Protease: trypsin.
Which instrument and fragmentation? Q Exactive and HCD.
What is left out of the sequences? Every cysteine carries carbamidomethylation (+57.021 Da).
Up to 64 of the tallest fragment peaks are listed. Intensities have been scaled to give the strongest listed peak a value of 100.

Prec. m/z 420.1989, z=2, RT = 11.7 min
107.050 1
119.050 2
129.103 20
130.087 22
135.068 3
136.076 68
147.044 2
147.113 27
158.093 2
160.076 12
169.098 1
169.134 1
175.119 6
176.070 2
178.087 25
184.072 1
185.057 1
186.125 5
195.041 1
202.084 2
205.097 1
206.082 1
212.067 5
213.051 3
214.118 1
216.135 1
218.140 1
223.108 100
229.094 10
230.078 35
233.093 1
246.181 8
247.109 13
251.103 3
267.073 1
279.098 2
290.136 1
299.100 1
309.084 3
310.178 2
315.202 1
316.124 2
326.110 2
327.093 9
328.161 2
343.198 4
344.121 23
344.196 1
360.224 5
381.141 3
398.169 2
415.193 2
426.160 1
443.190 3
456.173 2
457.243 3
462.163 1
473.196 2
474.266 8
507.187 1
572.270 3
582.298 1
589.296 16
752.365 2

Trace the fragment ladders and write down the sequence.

Precursor record: m/z 420.1989 | charge 2+ | neutral mass 838.383 Da.

With water plus a proton (19.018) as the starting point, the y ladder from the C-terminus reads:
y1 147.113: +128.095 = K
y2 246.181: +99.068 = V
y3 360.224: +114.043 = N
y4 474.266: +114.042 = N
y5 589.296: +115.030 = D
y6 752.365: +163.069 = Y
MH+ - last y ion: 87.03 = S

Answer: the peptide is SYDNNVK, with calculated mass 838.382 Da.

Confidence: almost certain, 99%
Interpreted peaks:
129.103	y1-H2O
130.087	y1-NH3
136.076	immonium Y
147.113	y1
186.125	internal-NV-CO
202.084	internal-DN-CO
214.118	internal-NV
223.108	a2
229.094	internal-NN
230.078	internal-DN
233.093	b2-H2O
246.181	y2
251.103	b2
279.098	internal-YD
328.161	internal-NNV
343.198	y3-NH3
344.121	internal-DNN
360.224	y3
443.190	internal-DNNV
457.243	y4-NH3
462.163	b4-H2O
474.266	y4
507.187	internal-YDNN
572.270	y5-NH3
589.296	y5
752.365	y6